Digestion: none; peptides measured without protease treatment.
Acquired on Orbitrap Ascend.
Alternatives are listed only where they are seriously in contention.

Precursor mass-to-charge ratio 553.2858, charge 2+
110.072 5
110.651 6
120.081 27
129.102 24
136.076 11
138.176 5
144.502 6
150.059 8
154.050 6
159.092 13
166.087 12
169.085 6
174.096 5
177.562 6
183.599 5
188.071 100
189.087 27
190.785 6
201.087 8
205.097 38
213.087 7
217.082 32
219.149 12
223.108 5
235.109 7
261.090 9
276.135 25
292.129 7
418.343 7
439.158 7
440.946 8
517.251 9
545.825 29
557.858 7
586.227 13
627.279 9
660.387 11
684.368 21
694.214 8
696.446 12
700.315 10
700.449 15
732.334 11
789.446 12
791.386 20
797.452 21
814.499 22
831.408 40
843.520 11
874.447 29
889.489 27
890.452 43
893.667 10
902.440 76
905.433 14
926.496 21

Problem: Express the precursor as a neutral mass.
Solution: Computed: 1104.557 Da. Method: (m/z − 1.00728) × 2.

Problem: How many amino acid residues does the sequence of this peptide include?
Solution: Number of residues: 9.

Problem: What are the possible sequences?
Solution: SETQLRVSW
Match confidence: 95%
Competing matches: none

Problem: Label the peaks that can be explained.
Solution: Imm-W at 159.092, a2 at 189.087, y1 at 205.097, b2 at 217.082, y2 at 292.129, y5 at 660.387, y7 at 889.489